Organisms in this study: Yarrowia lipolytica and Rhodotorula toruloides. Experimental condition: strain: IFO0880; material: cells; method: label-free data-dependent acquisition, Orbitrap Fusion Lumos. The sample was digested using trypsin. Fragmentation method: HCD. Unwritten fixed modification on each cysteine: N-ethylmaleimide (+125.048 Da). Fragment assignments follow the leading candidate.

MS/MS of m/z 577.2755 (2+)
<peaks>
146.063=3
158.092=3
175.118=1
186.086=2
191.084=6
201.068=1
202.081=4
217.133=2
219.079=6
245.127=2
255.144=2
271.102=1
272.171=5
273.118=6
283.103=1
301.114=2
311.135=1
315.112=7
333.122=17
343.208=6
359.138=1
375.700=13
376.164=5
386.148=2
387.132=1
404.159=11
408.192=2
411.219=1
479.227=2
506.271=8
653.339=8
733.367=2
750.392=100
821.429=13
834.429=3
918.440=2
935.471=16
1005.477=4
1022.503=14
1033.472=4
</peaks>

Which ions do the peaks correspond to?
175.12  y1 +R
272.17  y2 +P
343.21  y3 +A
506.27  y4 +Y
653.34  y5 +F
750.39  y6 +P
375.70  y6^2+
821.43  y7 +A
411.22  y7^2+
935.47  y8 +N
1022.50  y9 +S
219.08  b2 +MS
333.12  b3 +N
404.16  b4 +A
158.09  y1-NH3
255.14  y2-NH3
733.37  y6-NH3
918.44  y8-NH3
1005.48  y9-NH3
201.07  b2-H2O
315.11  b3-H2O
386.15  b4-H2O
387.13  b4-NH3
191.08  a2
376.16  a4
186.09  internal-NA
202.08  internal-SN
217.13  internal-PF-CO
245.13  internal-PF
273.12  internal-SNA
408.19  internal-PFY
479.23  internal-APFY

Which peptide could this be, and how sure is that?
MSNAPFYAPR
Match confidence: 99%
Lower-ranked matches: nothing close

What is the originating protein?
acetyl-CoA C-acetyltransferase (AAT19DRAFT_8678, A0A2T0AI07, Rhodotorula toruloides), residues 185 to 194 (shared; other genes: 2).

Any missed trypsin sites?
Missed sites: 0.

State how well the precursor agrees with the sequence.
Error in ppm: -1.9 (calculated m/z 577.2766).